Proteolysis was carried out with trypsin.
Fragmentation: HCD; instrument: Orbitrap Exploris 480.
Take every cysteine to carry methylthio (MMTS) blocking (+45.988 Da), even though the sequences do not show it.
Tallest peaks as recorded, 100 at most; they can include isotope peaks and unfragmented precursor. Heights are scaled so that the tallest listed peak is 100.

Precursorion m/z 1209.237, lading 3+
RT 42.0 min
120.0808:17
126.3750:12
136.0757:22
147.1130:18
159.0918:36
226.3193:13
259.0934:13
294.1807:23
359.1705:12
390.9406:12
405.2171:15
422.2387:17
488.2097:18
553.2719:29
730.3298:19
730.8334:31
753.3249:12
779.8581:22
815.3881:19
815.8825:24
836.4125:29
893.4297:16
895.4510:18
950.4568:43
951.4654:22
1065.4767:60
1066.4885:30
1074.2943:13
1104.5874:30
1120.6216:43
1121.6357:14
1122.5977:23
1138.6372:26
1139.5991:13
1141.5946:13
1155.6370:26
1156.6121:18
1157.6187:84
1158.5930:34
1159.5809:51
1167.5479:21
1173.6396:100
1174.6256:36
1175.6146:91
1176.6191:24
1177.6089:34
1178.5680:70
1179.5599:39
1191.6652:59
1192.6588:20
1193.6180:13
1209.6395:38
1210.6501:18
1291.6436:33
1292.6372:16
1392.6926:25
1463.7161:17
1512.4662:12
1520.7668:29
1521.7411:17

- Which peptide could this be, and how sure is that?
  FTEGAFKEWAYEVAAEEFGATLLDGGPWMQFK
Reliability: confident, 99%
Lower-ranked matches: n/a

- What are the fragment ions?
  y(10) (1178.5680); y(9) (1065.4767); y(8) (950.4568); Imm-W (159.0918); y(11) (1291.6436); b(12)++ M+1 (730.8334); y(9) M+1 (1066.4885); y(4) (553.2719); y(6) (836.4125); y(14) (1520.7668); y(12) (1392.6926); b(14)++ M+1 (815.8825); y(2) (294.1807); b(13)++ (779.8581); Imm-Y (136.0757); y(8) M+1 (951.4654); b(10) (1167.5479); b(14)++ (815.3881); b(12)++ (730.3298); b(5)-H2O (488.2097); y(1) (147.1130); Imm-F (120.0808); y(13) (1463.7161); y(3) (422.2387); y(7) (893.4297); y(11) M+1 (1292.6372); y(3)-NH3 (405.2171); int(EE) (259.0934)

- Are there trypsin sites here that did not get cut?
  Yes, 1: after K7.

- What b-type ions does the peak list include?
  b10, b12, b13 and b14.

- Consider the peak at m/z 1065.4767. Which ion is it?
  The peak at m/z 1065.4767 is y(9): the last 9 residues (DGGPWMQFK), charge 1+.